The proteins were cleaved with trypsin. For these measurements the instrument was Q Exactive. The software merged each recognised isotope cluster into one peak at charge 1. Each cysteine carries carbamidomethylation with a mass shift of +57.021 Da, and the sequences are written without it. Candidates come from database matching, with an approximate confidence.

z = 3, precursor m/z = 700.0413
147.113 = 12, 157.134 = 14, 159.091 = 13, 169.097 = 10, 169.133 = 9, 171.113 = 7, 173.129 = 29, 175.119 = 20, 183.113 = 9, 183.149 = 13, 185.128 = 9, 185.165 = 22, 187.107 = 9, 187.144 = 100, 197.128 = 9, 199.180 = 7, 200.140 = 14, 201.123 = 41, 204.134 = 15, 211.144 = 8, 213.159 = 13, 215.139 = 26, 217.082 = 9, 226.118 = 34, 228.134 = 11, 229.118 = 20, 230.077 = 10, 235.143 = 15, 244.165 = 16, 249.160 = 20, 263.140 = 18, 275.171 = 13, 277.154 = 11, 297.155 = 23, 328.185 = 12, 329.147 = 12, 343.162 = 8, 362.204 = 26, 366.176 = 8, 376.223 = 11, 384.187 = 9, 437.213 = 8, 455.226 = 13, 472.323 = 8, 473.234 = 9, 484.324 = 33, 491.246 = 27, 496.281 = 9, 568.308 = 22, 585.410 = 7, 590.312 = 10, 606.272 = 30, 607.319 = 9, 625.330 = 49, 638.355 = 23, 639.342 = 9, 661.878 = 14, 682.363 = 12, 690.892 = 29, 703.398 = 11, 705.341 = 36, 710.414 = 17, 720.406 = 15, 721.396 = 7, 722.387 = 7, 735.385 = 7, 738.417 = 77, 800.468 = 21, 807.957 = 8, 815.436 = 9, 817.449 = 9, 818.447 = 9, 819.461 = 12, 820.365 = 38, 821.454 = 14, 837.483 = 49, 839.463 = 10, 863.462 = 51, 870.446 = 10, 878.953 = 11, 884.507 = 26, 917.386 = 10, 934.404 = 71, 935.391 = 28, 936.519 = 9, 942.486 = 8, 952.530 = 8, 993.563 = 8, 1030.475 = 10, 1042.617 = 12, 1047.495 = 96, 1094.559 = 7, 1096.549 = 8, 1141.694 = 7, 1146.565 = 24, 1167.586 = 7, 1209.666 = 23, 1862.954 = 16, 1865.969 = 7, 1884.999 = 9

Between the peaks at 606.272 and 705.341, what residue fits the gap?
Measured gap 99.069 versus residue mass 99.068: a match to valine (V).

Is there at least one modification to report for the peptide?
No, none to report.

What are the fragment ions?
y1 (147.113) | y2-NH3 (187.107) | a2 (187.144) | b2-H2O (197.128) | y2 (204.134) | b2 (215.139) | y3 (275.171) | internal PQA (297.155) | internal NDV (329.147) | internal LND (343.162) | y4 (362.204) | internal PQAS (384.187) | internal PQASA (455.226) | y5-H2O (473.234) | y5 (491.246) | internal PQASAL (568.308) | y6 (606.272) | y7 (705.341) | y8 (820.365) | b9-H2O (821.454) | b9 (839.463) | y9-NH3 (917.386) | y9 (934.404) | y19 2+ (942.486) | y10-NH3 (1030.475) | y10 (1047.495) | y11 (1146.565) | y19-H2O (1865.969)

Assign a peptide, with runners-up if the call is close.
TIPQASALGLVLNDVDESAGK - 99%

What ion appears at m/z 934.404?
The signal at m/z 934.404 is annotated y9: the last 9 residues (NDVDESAGK), charge 1+.

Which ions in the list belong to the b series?
b2 and b9.